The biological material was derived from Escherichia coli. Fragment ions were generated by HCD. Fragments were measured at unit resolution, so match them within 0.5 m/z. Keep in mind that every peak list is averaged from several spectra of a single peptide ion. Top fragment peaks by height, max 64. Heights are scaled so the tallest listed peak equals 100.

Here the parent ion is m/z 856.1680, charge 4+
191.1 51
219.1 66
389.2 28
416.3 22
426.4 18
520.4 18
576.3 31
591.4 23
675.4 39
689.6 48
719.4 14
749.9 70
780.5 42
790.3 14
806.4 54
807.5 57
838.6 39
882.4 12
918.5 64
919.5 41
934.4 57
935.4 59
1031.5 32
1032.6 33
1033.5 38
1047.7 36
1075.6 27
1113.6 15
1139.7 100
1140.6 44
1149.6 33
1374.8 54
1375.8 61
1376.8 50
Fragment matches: 191.1 [a2], 219.1 [b2], 389.2 [y3], 520.4 [y4], 576.3 [b5], 591.4 [y5], 675.4 [b6], 719.4 [y6], 790.3 [b7], 806.4 [y7], 918.5 [b8], 919.5 [b8 iso1], 934.4 [y8], 1031.5 [b9], 1047.7 [y9], 1374.8 [y12 or b12]
Ranked matches:
1. AFLDEVDQLSQQNISMDLPETLQSQAMLEK (confidence 0.90)
Modified residues: none | Molecular formula: C146H237N37O53S2 | Backbone bonds with an ion: 13 of 29 | Taxon: Escherichia coli